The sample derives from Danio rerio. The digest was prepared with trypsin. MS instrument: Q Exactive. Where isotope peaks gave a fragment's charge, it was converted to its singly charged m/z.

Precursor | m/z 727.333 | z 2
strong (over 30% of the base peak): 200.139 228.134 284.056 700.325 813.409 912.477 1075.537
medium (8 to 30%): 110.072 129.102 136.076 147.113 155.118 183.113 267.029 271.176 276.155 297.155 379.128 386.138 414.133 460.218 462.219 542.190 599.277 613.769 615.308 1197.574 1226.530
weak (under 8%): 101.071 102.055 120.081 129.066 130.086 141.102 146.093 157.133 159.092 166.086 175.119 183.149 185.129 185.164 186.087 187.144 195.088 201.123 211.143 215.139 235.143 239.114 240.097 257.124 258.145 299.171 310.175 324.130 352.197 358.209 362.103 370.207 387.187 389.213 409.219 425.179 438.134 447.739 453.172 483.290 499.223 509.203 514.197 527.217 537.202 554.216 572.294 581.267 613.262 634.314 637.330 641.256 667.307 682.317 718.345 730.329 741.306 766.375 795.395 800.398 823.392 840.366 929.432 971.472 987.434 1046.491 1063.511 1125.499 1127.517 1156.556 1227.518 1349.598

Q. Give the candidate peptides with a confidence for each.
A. NIC[Trioxidation]YVITHGEEK (0.90)

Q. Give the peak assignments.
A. y1 (147.113) | y2 (276.155) | y4 (462.219) | y5 (599.277) | y6 (700.325) | y7 (813.409) | y8 (912.477) | y9 (1075.537) | y10 (1226.530) | y10 2+ (613.769) | b2 (228.134) | b3 (379.128) | b4 (542.190) | b5 (641.256) | y1-H2O (129.102) | y1-NH3 (130.086) | y2-H2O (258.145) | y3-H2O (387.187) | y5-H2O (581.267) | y6-H2O (682.317) | y7-H2O (795.395) | y8-H2O 2+ (447.739) | b3-NH3 (362.103) | a2 (200.139) | a4 (514.197) | a5 (613.262) | internal-IT-CO (187.144) | internal-HG (195.088) | internal-IT (215.139) | internal-TH (239.114) | internal-HGE (324.130) | internal-ITH (352.197) | internal-ITHG (409.219) | internal-C[Trioxidation]YV (414.133) | internal-THGE (425.179) | internal-HGEE (453.172) | internal-IC[Trioxidation]YV (527.217) | E immonium (102.055) | H immonium (110.072) | Y immonium (136.076)

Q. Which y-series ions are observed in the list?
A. y1, y2, y4, y5, y6, y7, y8, y9 and y10.

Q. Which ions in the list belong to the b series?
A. b2, b3, b4 and b5.

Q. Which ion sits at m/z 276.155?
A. The peak at m/z 276.155 belongs to y2, i.e. the last 2 residues (EK), charge 1+.